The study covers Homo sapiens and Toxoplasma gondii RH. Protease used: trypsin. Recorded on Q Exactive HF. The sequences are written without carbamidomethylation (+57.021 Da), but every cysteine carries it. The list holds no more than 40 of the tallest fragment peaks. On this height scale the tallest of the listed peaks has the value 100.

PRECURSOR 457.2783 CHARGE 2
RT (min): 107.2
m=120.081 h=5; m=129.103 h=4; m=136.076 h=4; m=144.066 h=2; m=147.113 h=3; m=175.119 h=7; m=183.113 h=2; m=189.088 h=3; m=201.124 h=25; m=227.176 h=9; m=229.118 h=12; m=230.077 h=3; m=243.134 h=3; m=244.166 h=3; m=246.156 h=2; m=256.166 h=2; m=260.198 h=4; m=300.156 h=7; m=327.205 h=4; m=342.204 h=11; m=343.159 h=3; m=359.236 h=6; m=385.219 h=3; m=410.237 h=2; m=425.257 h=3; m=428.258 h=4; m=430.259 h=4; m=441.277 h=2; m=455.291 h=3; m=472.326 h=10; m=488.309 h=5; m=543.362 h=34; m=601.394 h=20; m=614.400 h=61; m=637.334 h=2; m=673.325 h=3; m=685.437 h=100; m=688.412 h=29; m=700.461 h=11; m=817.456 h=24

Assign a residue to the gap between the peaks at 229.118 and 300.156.
Difference 71.038, in line with alanine (A) (residue mass 71.037).

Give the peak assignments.
685.437 y7
614.400 y6
543.362 y5
201.124 a2
229.118 b2
472.326 y4
227.176 LI internal
300.156 b3
175.119 y1
327.205 LAAA internal
256.166 LAA internal
246.156 y2

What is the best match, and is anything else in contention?
1. DLAAALIAR 0.99

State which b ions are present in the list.
b2 and b3.

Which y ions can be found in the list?
y1, y2, y4, y5, y6 and y7.

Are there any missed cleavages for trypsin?
The peptide contains none.

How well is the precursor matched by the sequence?
Theory gives m/z 457.2769; the error is then +3.0 ppm.